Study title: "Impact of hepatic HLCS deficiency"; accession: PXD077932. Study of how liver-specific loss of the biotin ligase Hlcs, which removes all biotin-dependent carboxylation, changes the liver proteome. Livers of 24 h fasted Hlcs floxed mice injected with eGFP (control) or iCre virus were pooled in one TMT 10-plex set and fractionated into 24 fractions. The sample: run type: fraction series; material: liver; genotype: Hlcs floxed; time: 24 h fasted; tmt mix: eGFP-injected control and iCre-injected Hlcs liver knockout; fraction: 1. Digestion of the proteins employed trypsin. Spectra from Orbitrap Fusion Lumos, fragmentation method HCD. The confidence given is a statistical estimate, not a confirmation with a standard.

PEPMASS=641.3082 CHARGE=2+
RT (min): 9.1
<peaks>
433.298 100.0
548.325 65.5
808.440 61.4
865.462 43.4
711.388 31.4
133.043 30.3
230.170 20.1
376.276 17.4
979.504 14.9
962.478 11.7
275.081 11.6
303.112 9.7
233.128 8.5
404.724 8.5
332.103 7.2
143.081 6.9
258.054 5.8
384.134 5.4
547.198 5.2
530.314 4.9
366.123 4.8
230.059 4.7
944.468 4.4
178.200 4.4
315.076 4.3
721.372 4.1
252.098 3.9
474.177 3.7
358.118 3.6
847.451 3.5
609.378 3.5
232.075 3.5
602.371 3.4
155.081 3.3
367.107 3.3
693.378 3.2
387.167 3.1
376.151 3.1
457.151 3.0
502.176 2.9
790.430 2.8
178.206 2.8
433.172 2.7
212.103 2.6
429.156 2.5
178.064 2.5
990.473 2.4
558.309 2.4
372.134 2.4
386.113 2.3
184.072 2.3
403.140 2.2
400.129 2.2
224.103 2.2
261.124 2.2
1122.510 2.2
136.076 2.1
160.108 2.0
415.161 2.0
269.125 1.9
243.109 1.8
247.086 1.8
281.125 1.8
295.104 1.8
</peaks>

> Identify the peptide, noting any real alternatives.
AAC[Carbamidomethyl]NGPYDGK[TMT6plex]
ID confidence: 99%
Not ruled out: none in contention

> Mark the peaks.
133.043 C(cam) immonium
136.076 Y immonium
143.081 b2
155.081 int. GP
230.170 intact tag
232.075 int. AC[Carbamidomethyl]
233.128 int. PY-CO
247.086 int. C[Carbamidomethyl]N-CO
261.124 int. PY
269.125 int. NGP
275.081 int. C[Carbamidomethyl]N
303.112 b3
332.103 int. C[Carbamidomethyl]NG
376.151 int. PYD
376.276 y1
400.129 b4-NH3
403.140 int. AC[Carbamidomethyl]NG
404.724 y5++
429.156 int. C[Carbamidomethyl]NGP
433.172 int. GPYD
433.298 y2
457.151 b5-NH3
474.177 b5
530.314 y3-H2O
548.325 y3
693.378 y4-H2O
711.388 y4
790.430 y5-H2O
808.440 y5
847.451 y6-H2O
865.462 y6
962.478 y7-NH3
979.504 y7
1122.510 y8-NH3